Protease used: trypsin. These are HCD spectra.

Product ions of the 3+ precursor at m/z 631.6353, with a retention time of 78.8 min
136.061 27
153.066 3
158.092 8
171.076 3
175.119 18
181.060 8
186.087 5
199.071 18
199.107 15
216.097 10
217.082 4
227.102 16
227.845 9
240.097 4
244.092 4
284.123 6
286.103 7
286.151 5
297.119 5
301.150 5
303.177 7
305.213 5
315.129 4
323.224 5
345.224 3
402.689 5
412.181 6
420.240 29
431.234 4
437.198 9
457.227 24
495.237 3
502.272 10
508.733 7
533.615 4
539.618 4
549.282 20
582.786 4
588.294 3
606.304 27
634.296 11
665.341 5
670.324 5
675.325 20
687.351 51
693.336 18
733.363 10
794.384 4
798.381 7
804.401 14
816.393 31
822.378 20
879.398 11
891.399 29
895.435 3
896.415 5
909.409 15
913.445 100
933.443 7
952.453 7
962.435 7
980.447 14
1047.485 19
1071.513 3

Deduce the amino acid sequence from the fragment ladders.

The precursor ion at m/z 631.6353 carries charge 3+, so its neutral mass is 1891.884 Da.

Series: y; read from: C-terminus; start: water plus a proton (19.018):
y1 175.119: +156.101 = R
y2 303.177: +128.058 = Q
y3 431.234: +128.057 = Q
y4 502.272: +71.038 = A
y6 687.351: +185.079 = a gap, perhaps A + N, or G + Q
y7 816.393: +129.042 = E
y8 913.445: +97.052 = P
y10 1071.513: +158.068 = a gap, perhaps A + S, or G + T
What remains between the final y ion and the whole peptide (MH+)? 821.38 = a stretch that the mass alone does not identify

From a start of one proton (1.007), the b ions read from the N-terminal end:
b1 420.240: +419.233 = tentatively D, after taking off the terminal +304.21
b2 549.282: +129.042 = E
b3 606.304: +57.022 = G
b4 693.336: +87.032 = S
b5 822.378: +129.042 = E
b6 909.409: +87.031 = S
b7 980.447: +71.038 = A

Result: [gap 419.233]EGSESAPE[gap 185.079]AQQR, incomplete where a mass is shown.

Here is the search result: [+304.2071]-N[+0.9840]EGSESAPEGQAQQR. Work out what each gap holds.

Gap 419.233 -> [+304.2071]-N[+0.9840] (419.234)
Gap 185.079 -> GQ (185.080)
Calculated mass 1891.883 Da; observed 1891.884 Da.

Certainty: 0.99
Peak annotations: y1 (175.119); y2 (303.177); y3 (431.234); y4 (502.272); y6 (687.351); y7 (816.393); y8 (913.445); y8(2+) (457.227); y10 (1071.513); b1 (420.240); b2 (549.282); b3 (606.304); b4 (693.336); b5 (822.378); b6 (909.409); b7 (980.447); y1-17 (158.092); y2-17 (286.151); y6-17 (670.324); y7-18 (798.381); y8-18 (895.435); y8-17 (896.415); b3-18 (588.294); b4-18 (675.325); b6-18 (891.399); b7-18 (962.435); a4 (665.341); a5 (794.384); a7 (952.453); int(GQ) (186.087); int(SE-18) (199.071); int(PE-28) (199.107); int(SE) (217.082); int(PE) (227.102); int(PEG) (284.123); int(EGQ-18) (297.119); int(EGQ) (315.129); int(PEGQ) (412.181); whole tag (305.213)